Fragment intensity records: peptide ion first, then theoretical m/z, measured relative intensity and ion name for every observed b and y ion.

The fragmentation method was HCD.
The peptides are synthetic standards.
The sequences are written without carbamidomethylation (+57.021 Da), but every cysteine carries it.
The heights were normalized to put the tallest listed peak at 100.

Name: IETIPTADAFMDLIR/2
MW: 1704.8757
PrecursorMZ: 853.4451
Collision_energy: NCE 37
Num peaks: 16
175.1190 14 y1
243.1339 64 b2
288.2030 2 y2
344.1816 37 b3
401.2871 25 y3
516.3140 4 y4
625.3159 3 y11^2+
647.3545 4 y5
794.4229 7 y6
865.4600 36 y7
980.4870 11 y8
1051.5240 14 y9
1152.5718 12 y10
1249.6245 100 y11
1362.7086 3 y12
1463.7562 4 y13

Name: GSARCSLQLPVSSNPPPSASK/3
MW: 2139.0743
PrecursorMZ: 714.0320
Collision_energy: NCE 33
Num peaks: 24
145.0608 4 b2
147.1128 6 y1
216.0979 4 b3
234.1448 3 y2
342.1898 12 y7^2+
430.7058 4 b8^2+
486.2433 3 y10^2+
487.2478 7 b9^2+
489.2667 9 y5
535.7742 12 b10^2+
535.7775 12 y11^2+
584.3038 9 y12^2+
585.3084 3 b11^2+
586.3195 31 y6
683.3723 100 y7
797.4152 7 y8
860.4043 23 b8
884.4472 8 y9
971.4792 18 y10
973.4884 65 b9
1070.5411 6 b10
1070.5476 6 y11
1167.6005 9 y12
1169.6095 5 b11

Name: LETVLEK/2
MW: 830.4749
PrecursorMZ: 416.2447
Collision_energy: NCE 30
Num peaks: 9
147.1128 31 y1
243.1339 42 b2
276.1554 21 y2
344.1816 4 b3
389.2395 35 y3
443.2500 9 b4
488.3079 12 y4
589.3555 100 y5
718.3981 57 y6

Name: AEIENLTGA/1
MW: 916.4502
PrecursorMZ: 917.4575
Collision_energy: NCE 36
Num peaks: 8
147.0764 3 y2
201.0870 100 b2
248.1241 12 y3
314.1711 36 b3
361.2082 2 y4
443.2137 16 b4
557.2566 7 b5
670.3406 10 b6

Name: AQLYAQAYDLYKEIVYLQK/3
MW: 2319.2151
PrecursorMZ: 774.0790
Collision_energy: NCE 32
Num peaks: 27
147.1128 6 y1
200.1030 100 b2
275.1714 12 y2
313.1870 26 b3
388.2554 11 y3
476.2504 4 b4
510.8080 1 y8^2+
547.2875 3 b5
551.3188 16 y4
592.3397 1 y9^2+
648.8817 2 y10^2+
650.3872 7 y5
706.3952 2 y11^2+
763.4713 4 y6
787.9269 5 y12^2+
823.4454 9 y13^2+
887.4747 7 y14^2+
892.5139 7 y7
922.9933 25 y15^2+
1004.5250 20 y16^2+
1020.6088 6 y8
1061.0670 18 y17^2+
1183.6721 6 y9
1296.7562 4 y10
1411.7832 4 y11
1574.8464 3 y12
1645.8835 2 y13

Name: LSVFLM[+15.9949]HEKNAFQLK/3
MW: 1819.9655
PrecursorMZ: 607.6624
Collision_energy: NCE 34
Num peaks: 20
147.1128 35 y1
201.1234 19 b2
260.1969 13 y2
268.1656 3 y4^2+
388.2554 3 y3
447.2602 3 b4
535.3239 3 y4
557.8038 6 y9^2+
608.3132 100 b10^2+
631.3215 9 y10^2+
687.8635 4 y11^2+
717.3659 4 b12^2+
720.4039 6 y6
761.3978 15 y12^2+
781.3952 8 b13^2+
810.9319 6 y13^2+
848.4988 5 y7
854.4480 12 y14^2+
977.5414 3 y8
1114.6003 8 y9

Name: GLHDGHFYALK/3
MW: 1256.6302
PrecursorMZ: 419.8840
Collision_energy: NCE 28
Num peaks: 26
147.1128 47 y1
171.1128 10 b2
260.1969 20 y2
308.1717 10 b3
309.1432 33 b6^2+
321.1865 10 y5^2+
331.2340 22 y3
382.6774 38 b7^2+
389.7159 8 y6^2+
418.2267 15 y7^2+
423.1987 7 b4
464.2090 46 b8^2+
475.7402 34 y8^2+
480.2201 8 b5
494.2973 36 y4
499.7276 59 b9^2+
544.2696 100 y9^2+
556.2696 5 b10^2+
617.2791 23 b6
641.3657 29 y5
764.3475 7 b7
778.4246 2 y6
835.4461 6 y7
927.4108 2 b8
950.4730 5 y8
998.4479 9 b9

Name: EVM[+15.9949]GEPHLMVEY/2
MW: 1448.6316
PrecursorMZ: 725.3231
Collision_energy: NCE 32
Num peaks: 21
182.0812 100 y1
229.1183 69 b2
311.1237 9 y2
376.1537 10 b3
398.6683 2 b7^2+
410.1922 15 y3
433.1751 3 b4
455.2104 2 b8^2+
520.7306 3 b9^2+
562.2177 3 b5
570.2648 1 b10^2+
654.3167 3 y5
791.3756 5 y6
796.3294 9 b7
888.4284 29 y7
909.4135 14 b8
1040.4540 34 b9
1074.4924 11 y9
1139.5223 12 b10
1221.5278 15 y10
1268.5649 4 b11

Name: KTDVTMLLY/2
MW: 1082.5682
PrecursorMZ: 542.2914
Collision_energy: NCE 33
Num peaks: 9
182.0812 86 y1
295.1652 37 y2
345.1768 4 b3
444.2453 7 b4
545.2930 10 b5
676.3334 61 b6
739.4059 8 y6
789.4175 100 b7
902.5016 29 b8

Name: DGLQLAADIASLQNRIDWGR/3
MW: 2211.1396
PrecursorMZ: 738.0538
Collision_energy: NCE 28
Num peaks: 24
173.0557 1 b2
175.1190 1 y1
286.1397 8 b3
414.1983 15 b4
418.2197 16 y3
522.7703 1 y8^2+
527.2824 11 b5
533.2466 1 y4
579.3123 1 y9^2+
598.3195 5 b6
622.8284 5 y10^2+
646.3307 1 y5
658.3469 12 y11^2+
669.3566 2 b7
714.8890 14 y12^2+
772.4024 20 y13^2+
784.3835 1 b8
807.9210 51 y14^2+
843.4395 100 y15^2+
897.4677 1 b9
899.9816 68 y16^2+
964.0109 21 y17^2+
1020.5529 1 y18^2+
1049.0636 1 y19^2+

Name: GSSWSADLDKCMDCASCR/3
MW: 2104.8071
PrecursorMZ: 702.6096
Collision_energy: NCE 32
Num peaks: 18
145.0608 4 b2
175.1190 10 y1
422.1816 13 y3
493.2188 16 y4
594.2249 25 y9^2+
651.7383 18 y10^2+
653.2494 37 y5
669.7763 3 b12^2+
708.2803 21 y11^2+
765.7938 27 y12^2+
768.2763 31 y6
801.3124 36 y13^2+
844.8284 100 y14^2+
899.3168 26 y7
937.8680 11 y15^2+
1059.3474 49 y8
1187.4424 12 y9
1302.4694 13 y10

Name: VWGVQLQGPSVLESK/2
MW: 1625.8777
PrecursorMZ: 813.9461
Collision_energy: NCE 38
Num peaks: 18
147.1128 9 y1
234.1448 39 y2
286.1550 58 b2
343.1765 100 b3
363.1874 21 y3
442.2449 8 b4
476.2715 42 y4
570.3035 4 b5
575.3399 11 y5
662.3719 4 y6
683.3875 4 b6
759.4247 31 y7
816.4462 74 y8
944.5048 14 y9
1057.5887 21 y10
1185.6473 7 y11
1284.7158 1 y12
1341.7373 11 y13

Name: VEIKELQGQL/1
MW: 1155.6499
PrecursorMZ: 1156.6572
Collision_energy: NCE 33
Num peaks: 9
229.1183 71 b2
342.2024 29 b3
445.2405 8 y4
470.2973 14 b4
599.3399 100 b5
712.4240 48 b6
815.4622 21 y7
840.4825 30 b7
928.5462 14 y8

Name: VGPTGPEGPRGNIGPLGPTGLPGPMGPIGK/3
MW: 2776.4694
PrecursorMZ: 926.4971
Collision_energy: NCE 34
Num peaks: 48
147.1128 1 y1
157.0972 1 b2
204.1343 10 y2
254.1499 2 b3
317.2183 1 y3
350.1965 2 y7^2+
412.2191 3 b5
414.2711 12 y4
427.2336 6 y9^2+
471.2926 17 y5
560.2807 1 b12^2+
602.3331 2 y6
611.3367 2 y13^2+
616.8228 1 b13^2+
638.3144 1 b7
639.8474 1 y14^2+
645.3335 3 b14^2+
693.8599 2 b15^2+
695.3359 1 b8
699.3858 17 y7
744.9158 1 y16^2+
750.4019 1 b16^2+
756.4073 11 y8
778.9126 2 b17^2+
853.4600 100 y9
906.4736 1 b20^2+
948.4897 1 b10
963.0156 1 b21^2+
966.5441 4 y10
1005.5112 1 b11
1023.5656 8 y11
1070.5884 2 y23^2+
1088.5791 2 b24^2+
1119.5542 4 b12
1124.6133 3 y12
1183.6361 4 y25^2+
1212.1469 3 y26^2+
1221.6660 12 y13
1232.6382 4 b13
1262.6707 2 y27^2+
1278.6875 10 y14
1287.6785 2 b28^2+
1289.6597 11 b14
1391.7715 1 y15
1499.7965 4 b16
1545.8457 1 y17
1556.8180 7 b17
1925.0239 1 b21